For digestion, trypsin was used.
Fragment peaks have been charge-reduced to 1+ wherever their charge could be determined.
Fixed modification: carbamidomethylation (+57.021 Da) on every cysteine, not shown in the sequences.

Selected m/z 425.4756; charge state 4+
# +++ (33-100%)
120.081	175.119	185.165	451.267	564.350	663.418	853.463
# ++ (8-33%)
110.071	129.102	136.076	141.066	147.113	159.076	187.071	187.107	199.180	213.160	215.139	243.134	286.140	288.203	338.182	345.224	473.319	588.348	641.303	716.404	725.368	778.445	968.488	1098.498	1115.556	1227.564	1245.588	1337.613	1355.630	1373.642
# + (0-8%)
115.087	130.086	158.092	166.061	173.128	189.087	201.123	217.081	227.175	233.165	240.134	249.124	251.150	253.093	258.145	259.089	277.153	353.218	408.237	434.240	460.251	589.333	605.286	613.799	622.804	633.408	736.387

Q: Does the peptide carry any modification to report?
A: No, nothing to report.

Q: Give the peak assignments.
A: 110.071 (immonium H) | 120.081 (immonium F) | 129.102 (y1-H2O) | 130.086 (y1-NH3) | 147.113 (y1) | 185.165 (a2) | 213.160 (b2) | 286.140 (DGL internal) | 473.319 (y4) | 588.348 (y5) | 622.804 (y10++) | 716.404 (y6) | 853.463 (y7) | 968.488 (y8) | 1115.556 (y9) | 1227.564 (y10-NH3) | 1355.630 (y11-H2O) | 1373.642 (y11)

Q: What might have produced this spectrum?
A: VILEEFDHQDGLRK [0.99]

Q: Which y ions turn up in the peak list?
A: y1, y4, y5, y6, y7, y8, y9, y10 and y11.

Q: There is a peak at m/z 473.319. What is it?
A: m/z: 473.319 | Ion: y4 | Description: the last 4 residues (GLRK), charge 1+

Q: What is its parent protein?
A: Protein mahjong (LOC118278579, A0A9R0E6Q5, Spodoptera frugiperda), residues 464 to 477 (other genes whose proteins hold it: 1).

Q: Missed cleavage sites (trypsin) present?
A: Yes, 1; the enzyme did not cut after R13.